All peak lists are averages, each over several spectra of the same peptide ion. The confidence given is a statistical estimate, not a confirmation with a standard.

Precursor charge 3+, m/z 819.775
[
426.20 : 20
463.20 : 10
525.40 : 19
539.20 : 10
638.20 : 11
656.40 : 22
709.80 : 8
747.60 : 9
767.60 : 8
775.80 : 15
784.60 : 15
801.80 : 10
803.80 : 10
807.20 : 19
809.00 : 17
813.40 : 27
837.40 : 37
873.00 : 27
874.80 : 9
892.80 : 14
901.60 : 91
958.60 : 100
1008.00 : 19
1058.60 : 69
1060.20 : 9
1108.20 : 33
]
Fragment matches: y15²⁺ at 809.00; y16²⁺ at 837.40; y17²⁺ at 873.00; y18²⁺ at 901.60; y20²⁺ at 1008.00; b6 at 656.40; b8 at 784.60; b21³⁺ at 709.80; b22³⁺ at 747.60; b4-H2O at 426.20; b5-H2O at 525.40; a9 at 813.40
Match: DQVTVIGAGVTLHEALAAHDQLAK - uncertain, 60%

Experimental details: The material is from Danio rerio. The technique used to fragment the peptides was CID. Low-resolution MS/MS; allow 0.5 m/z on fragment masses.